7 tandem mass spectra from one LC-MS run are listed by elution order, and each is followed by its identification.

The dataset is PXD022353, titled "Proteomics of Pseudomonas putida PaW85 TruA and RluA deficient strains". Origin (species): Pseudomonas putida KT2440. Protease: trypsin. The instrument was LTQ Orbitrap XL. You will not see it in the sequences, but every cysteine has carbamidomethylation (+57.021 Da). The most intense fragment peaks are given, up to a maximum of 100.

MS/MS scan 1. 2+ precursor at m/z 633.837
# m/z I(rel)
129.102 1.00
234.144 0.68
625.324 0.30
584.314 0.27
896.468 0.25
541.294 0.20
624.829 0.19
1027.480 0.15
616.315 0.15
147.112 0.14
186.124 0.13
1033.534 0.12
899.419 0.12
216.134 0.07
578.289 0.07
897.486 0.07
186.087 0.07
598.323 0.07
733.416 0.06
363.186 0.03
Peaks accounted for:
ion	m/z
y1+	147.112
y2+	234.144
y3+	363.186
y7+	896.468
y9++	541.294
y10++	598.323
b2+	186.087
b9+	1033.534
y1-H2O+	129.102
y2-H2O+	216.134
precursor-H2O++	624.829
precursor-NH3++	625.324
int. GK	186.124
Matches:
* ANGKYKEIESK, 0.99

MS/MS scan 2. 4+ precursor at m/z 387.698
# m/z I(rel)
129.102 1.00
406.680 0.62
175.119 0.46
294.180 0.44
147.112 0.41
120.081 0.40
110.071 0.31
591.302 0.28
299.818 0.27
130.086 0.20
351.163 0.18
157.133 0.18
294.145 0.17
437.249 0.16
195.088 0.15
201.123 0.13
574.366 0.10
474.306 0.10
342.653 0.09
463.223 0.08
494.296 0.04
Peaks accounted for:
ion	m/z
y1+	147.112
y2+	294.180
y4+	494.296
b2+	195.088
b6++	342.653
b7++	406.680
b8++	463.223
y1-H2O+	129.102
y1-NH3+	130.086
int. TV	201.123
immonium H	110.071
immonium F	120.081
Matches:
* GHNTHHQIETVFK, 0.99

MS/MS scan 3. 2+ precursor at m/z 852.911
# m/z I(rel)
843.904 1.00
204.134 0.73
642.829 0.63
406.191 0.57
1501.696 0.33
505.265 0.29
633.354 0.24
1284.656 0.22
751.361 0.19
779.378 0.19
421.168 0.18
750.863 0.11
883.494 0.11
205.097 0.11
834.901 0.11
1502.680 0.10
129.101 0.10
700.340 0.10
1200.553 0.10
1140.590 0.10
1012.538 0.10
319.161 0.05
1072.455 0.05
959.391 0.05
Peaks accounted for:
ion	m/z
y2+	204.134
y3+	319.161
y4+	406.191
y5+	505.265
y6+	633.354
y8+	883.494
y9+	1012.538
y11+	1140.590
y13+	1284.656
y13++	642.829
y14++	700.340
y15++	750.863
y16++	779.378
b2+	205.097
b4+	421.168
b10+	959.391
b11+	1072.455
b12+	1200.553
b15+	1501.696
b15++	751.361
y1-H2O+	129.101
precursor-H2O++	843.904
Matches:
* FGTDGSGAEHLKVSDGK, 0.99

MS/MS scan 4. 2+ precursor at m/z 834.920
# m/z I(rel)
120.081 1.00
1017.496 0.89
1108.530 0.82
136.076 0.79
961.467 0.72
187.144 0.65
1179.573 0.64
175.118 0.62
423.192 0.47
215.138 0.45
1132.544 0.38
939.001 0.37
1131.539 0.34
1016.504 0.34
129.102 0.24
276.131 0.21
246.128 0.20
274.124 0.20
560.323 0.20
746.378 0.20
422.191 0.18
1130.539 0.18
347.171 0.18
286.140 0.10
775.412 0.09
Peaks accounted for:
ion	m/z
y1+	175.118
y7+	746.378
y9+	961.467
y10+	1108.530
y11+	1179.573
b2+	215.138
a2+	187.144
int. FQ	276.131
int. FQA	347.171
immonium F	120.081
Matches:
* TLFQAFSQADNSLAR, 0.99

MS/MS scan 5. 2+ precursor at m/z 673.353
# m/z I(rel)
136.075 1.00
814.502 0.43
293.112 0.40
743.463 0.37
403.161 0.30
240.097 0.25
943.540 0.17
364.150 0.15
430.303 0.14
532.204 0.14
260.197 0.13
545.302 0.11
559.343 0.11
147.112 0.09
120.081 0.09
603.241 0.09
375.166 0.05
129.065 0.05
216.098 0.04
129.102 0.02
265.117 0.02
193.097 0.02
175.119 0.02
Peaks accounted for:
ion	m/z
y1+	147.112
y2+	260.197
y4+	430.303
y5+	559.343
y7+	743.463
y8+	814.502
y9+	943.540
b2+	240.097
b3+	403.161
b4+	532.204
b5+	603.241
y1-H2O+	129.102
y10-NH3++	545.302
a3+	375.166
int. YE-CO	265.117
int. YE	293.112
int. YEA	364.150
immonium Y	136.075
Matches:
* [Gln->pyro-Glu]-QQYEAALEGLLK, 0.99

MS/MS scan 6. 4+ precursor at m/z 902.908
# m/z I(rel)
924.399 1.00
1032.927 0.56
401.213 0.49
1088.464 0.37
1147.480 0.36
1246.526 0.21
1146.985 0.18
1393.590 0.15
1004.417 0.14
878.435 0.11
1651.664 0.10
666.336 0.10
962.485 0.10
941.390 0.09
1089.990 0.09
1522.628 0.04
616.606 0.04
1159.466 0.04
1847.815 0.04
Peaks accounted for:
ion	m/z
y3+	401.213
y5+	666.336
y7+	941.390
y8+	1088.464
y10+	1246.526
y11+	1393.590
y12+	1522.628
y13+	1651.664
y15+	1847.815
y15++	924.399
y15+++	616.606
y16++	1004.417
y17++	1032.927
y19++	1146.985
y19++ isotope	1147.480
Matches:
* VLMPTLEATCSLDLGCPVEEFSAFCDQHPER, 0.90

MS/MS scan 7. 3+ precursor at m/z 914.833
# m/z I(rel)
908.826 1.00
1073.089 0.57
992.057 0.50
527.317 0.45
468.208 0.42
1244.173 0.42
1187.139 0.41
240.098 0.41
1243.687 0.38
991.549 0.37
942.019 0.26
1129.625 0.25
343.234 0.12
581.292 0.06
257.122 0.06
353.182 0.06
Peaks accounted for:
ion	m/z
y3+	343.234
y5+	527.317
y16++	942.019
y17++	991.549
y18++	1073.089
y19++	1129.625
y20++	1187.139
y21++	1243.687
b2+	257.122
b2-NH3+	240.098
b3-NH3+	353.182
b4-NH3+	468.208
b5-NH3+	581.292
precursor-H2O+++	908.826
y17++ isotope	992.057
Matches:
* QQLDLYVCLRPVLWFQGVPSPVK, 0.90